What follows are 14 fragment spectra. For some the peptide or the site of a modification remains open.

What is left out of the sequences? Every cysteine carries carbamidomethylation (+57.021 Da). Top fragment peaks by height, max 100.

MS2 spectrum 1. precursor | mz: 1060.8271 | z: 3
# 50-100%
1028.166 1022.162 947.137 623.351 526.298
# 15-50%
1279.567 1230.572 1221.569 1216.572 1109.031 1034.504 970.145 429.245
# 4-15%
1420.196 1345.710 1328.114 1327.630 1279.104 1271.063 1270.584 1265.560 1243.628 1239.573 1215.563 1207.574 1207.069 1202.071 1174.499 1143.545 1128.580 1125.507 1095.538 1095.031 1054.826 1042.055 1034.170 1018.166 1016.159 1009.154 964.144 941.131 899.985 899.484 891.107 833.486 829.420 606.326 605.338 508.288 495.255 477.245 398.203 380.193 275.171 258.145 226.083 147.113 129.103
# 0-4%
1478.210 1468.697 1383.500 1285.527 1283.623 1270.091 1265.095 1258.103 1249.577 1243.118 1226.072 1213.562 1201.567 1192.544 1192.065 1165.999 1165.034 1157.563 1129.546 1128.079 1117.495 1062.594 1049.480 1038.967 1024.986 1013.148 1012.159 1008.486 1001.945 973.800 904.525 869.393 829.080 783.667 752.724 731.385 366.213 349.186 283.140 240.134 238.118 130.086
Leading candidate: unidentified
Neutral mass: 3179.459 Da

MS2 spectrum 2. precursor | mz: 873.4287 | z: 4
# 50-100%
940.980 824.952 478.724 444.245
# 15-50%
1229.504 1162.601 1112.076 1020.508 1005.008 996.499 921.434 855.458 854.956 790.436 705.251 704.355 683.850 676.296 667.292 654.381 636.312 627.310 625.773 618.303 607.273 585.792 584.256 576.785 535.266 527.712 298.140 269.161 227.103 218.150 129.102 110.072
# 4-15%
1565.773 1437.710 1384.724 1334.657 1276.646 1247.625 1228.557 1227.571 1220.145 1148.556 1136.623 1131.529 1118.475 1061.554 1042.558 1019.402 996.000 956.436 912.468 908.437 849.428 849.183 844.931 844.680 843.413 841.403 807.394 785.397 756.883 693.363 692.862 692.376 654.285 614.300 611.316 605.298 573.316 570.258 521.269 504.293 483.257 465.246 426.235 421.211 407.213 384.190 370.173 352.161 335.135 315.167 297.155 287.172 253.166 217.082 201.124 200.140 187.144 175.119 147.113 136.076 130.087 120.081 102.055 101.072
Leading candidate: LRSFS[Phospho]MHDLTTIQGDEPVGQRPYQPLPEAK
Estimated confidence: probable
Precursor mass error: +3.0 ppm; Neutral mass: 3489.686 Da; Residues whose order the peaks leave open: L1-F4, S5-H7, P17-V18, G19-R21, P22-Q24, P25-L26, P27-E28
Matched peaks: imm(Q) = 101.07, imm(E) = 102.06, imm(H) = 110.07, imm(F) = 120.08, y1-H2O = 129.10, y1-NH3 = 130.09, imm(Y) = 136.08, y1 = 147.11, y2-H2O = 200.14, y2-NH3 = 201.12, y2 = 218.15, EP internal = 227.10, b2-NH3 = 253.17, PEA internal = 298.14, b7-H3PO4^2 = 421.21, y4-H2O = 426.24, y4 = 444.25, b8-H3PO4^2 = 478.72, b4 = 504.29, b8^2 = 527.71, b9-H3PO4^2 = 535.27, b5-H3PO4 = 573.32, b9^2 = 584.26, b10-H3PO4^2 = 585.79, b10-H2O^2 = 625.77, b11-H3PO4^2 = 636.31, y6 = 654.38, b11-H2O^2 = 676.30, y12^2 = 692.38, b12-H3PO4^2 = 692.86, b12-H3PO4^2+i = 693.36, b6-H3PO4 = 704.36, b13-H3PO4^2 = 756.88, b14-H3PO4^2 = 785.40, y14^2 = 790.44, y15^2 = 854.96, y15^2+i = 855.46, y16^2 = 912.47, y17^2 = 940.98, y18-H2O^2 = 996.00, y18^2 = 1005.01, y9 = 1042.56, y19^2 = 1061.55, y20^2 = 1112.08, y21^2 = 1162.60, y23^2 = 1276.65

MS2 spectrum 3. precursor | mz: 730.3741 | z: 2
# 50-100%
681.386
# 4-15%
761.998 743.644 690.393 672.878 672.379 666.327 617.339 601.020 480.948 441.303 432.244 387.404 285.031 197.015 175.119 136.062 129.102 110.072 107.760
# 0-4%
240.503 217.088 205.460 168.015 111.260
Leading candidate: no peptide assigned
Neutral mass: 1458.734 Da

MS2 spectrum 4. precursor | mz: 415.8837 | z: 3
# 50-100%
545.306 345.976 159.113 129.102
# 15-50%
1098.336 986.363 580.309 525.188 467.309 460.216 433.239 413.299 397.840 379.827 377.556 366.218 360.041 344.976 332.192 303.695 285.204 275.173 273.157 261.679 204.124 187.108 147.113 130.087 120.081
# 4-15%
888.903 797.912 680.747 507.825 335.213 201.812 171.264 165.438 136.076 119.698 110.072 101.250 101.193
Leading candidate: RKS[Phospho]LTFTGGAK
Estimated confidence: probable
Competing matches: RKSLT[Phospho]FTGGAK - outside chance
The peaks do not settle the modification site.
Precursor mass error: +1.1 ppm; Neutral mass: 1244.629 Da; Residues whose order the peaks leave open: R1-K2, S3-T5, G9-A10
Matched peaks, taking the likeliest candidate: imm(F) = 120.08, y1-H2O = 129.10, y1-NH3 = 130.09, y1 = 147.11, y3 = 275.17, b2 = 285.20, y4 = 332.19, y5 = 433.24, b4-H3PO4 = 467.31, y6 = 580.31

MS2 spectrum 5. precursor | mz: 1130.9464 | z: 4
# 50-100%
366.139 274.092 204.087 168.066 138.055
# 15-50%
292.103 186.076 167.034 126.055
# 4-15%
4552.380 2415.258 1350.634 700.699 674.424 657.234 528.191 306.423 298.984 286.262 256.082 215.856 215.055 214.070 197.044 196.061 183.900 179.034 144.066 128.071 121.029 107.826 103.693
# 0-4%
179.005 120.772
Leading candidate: no reliable match
Neutral mass: 4519.756 Da

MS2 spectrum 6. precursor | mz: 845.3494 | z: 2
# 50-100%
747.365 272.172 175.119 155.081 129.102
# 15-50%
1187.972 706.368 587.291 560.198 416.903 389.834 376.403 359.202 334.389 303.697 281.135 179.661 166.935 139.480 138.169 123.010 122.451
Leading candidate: none found
Neutral mass: 1688.684 Da

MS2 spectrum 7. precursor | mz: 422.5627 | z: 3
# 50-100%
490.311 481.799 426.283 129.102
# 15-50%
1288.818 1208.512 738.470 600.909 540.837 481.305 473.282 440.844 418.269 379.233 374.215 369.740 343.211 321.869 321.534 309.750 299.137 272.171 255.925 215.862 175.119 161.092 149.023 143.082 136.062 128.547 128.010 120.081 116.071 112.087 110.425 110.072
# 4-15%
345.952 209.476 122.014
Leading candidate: STQIS[Phospho]LKRPR
Estimated confidence: secure
Precursor mass error: +0.8 ppm; Neutral mass: 1264.666 Da; Residues whose order the peaks leave open: S1-R8
Matched peaks: imm(R-NH3) = 112.09, a2 = 161.09, y1 = 175.12, y2 = 272.17, b3-H2O = 299.14, y6-H3PO4^2 = 369.74, y7-H3PO4^2 = 426.28, y8-H3PO4^2 = 490.31, y9-H3PO4^2 = 540.84, y6-H3PO4 = 738.47

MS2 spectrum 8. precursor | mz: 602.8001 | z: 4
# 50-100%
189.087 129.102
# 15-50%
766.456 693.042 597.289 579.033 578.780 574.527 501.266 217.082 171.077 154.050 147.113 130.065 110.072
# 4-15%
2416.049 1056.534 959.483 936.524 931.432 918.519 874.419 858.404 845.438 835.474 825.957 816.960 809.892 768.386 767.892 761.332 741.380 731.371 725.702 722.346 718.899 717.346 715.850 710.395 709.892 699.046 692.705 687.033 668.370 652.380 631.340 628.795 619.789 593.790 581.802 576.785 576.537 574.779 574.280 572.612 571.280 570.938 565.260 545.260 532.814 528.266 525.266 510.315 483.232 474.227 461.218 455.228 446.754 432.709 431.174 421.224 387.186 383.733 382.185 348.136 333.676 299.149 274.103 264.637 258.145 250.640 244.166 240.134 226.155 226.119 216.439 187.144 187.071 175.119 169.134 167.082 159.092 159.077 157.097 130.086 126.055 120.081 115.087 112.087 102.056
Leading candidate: SEGEEKTLTGDVKTS[Phospho]PPRTAPK
Estimated confidence: probable
Competing matches: SEGEEKTLTGDVKT[Phospho]SPPRTAPK - outside chance
The peaks do not settle the modification site.
Precursor mass error: +3.4 ppm; Neutral mass: 2407.171 Da; Residues whose order the peaks leave open: S1-E2, E4-T7, T9-D11, K13-S15, P16-A20
Matched peaks, taking the likeliest candidate: imm(E) = 102.06, imm(R-NH3) = 112.09, y1-H2O = 129.10, y1-NH3 = 130.09, y1 = 147.11, a2 = 189.09, b2 = 217.08, y2-H2O = 226.16, y2 = 244.17, b3 = 274.10, y7^2 = 383.73, EEK internal = 387.19, y11^3 = 421.22, y10-H3PO4^2 = 532.81, b11-H2O^2 = 565.26, y10^2 = 581.80, y11^2 = 631.34, y6-NH3 = 652.38, y13-H3PO4^2 = 668.37, y14-H3PO4^2 = 718.90, b20^3 = 722.35, y20^3 = 731.37, b7 = 761.33, y7 = 766.46, y14^2 = 767.89, y14^2+i = 768.39, y16-H3PO4^2 = 825.96, y8-H3PO4 = 835.47, b8 = 874.42, y9-H3PO4 = 936.52

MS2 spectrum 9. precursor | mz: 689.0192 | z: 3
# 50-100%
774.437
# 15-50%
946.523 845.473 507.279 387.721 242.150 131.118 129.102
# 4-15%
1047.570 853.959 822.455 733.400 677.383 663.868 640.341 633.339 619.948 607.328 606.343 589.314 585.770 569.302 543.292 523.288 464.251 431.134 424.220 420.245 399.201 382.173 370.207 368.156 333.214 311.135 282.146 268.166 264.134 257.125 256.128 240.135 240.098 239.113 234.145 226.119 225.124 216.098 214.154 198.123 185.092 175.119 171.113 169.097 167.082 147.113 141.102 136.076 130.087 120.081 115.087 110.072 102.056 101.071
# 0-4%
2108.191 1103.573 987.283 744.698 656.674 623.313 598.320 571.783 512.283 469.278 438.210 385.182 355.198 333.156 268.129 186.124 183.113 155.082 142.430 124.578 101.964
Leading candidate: no peptide assigned
Neutral mass: 2064.036 Da

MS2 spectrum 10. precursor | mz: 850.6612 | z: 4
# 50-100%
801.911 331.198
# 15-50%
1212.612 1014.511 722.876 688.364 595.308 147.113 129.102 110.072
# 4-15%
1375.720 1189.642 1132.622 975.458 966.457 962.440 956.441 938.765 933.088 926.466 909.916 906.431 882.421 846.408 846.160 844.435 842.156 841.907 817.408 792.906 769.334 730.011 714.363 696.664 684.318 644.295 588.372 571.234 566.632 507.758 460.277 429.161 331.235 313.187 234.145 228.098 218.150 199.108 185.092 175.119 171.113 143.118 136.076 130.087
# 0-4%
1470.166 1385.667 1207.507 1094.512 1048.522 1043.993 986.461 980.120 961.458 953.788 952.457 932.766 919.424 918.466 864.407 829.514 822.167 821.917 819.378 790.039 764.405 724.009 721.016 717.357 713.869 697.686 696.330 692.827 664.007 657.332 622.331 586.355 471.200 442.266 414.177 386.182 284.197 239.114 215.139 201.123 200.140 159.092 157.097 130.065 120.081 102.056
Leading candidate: no peptide assigned
Neutral mass: 3398.616 Da

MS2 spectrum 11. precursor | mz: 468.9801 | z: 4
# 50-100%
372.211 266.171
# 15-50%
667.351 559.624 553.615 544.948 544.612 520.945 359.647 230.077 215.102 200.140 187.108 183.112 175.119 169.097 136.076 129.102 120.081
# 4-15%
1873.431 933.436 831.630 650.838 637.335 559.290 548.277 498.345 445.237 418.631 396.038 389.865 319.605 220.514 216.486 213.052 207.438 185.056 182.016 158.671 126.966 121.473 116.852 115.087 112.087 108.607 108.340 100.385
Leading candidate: no confident match
Neutral mass: 1871.891 Da

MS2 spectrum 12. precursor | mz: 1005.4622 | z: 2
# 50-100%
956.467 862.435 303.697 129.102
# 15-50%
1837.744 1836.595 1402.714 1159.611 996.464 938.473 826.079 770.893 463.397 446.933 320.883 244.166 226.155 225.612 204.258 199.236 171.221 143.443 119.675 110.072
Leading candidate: no reliable match
Neutral mass: 2008.910 Da

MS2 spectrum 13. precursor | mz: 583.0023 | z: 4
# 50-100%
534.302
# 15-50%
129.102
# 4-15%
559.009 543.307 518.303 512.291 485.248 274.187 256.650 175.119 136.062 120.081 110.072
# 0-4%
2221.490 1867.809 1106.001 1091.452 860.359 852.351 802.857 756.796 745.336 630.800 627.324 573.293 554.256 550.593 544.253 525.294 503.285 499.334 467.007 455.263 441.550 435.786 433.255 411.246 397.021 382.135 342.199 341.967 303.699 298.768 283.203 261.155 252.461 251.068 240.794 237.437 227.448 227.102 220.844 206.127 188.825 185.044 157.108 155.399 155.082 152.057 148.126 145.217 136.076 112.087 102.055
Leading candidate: unknown
Neutral mass: 2327.980 Da

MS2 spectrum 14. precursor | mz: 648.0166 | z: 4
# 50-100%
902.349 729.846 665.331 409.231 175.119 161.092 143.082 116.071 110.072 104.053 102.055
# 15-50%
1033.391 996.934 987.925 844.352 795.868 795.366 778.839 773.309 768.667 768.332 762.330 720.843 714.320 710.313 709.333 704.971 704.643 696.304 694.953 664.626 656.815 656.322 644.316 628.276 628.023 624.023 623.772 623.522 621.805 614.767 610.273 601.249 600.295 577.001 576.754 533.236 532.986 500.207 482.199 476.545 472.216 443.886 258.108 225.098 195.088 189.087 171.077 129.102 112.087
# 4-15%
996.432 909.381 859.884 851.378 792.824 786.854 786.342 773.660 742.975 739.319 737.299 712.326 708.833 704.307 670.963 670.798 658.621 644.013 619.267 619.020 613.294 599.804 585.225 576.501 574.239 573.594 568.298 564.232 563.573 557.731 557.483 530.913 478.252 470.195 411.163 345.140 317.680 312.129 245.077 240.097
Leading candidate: not identified
Neutral mass: 2588.037 Da

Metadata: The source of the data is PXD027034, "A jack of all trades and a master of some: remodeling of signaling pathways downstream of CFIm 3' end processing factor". The sample was taken from Homo sapiens. The data come from Q Exactive HF.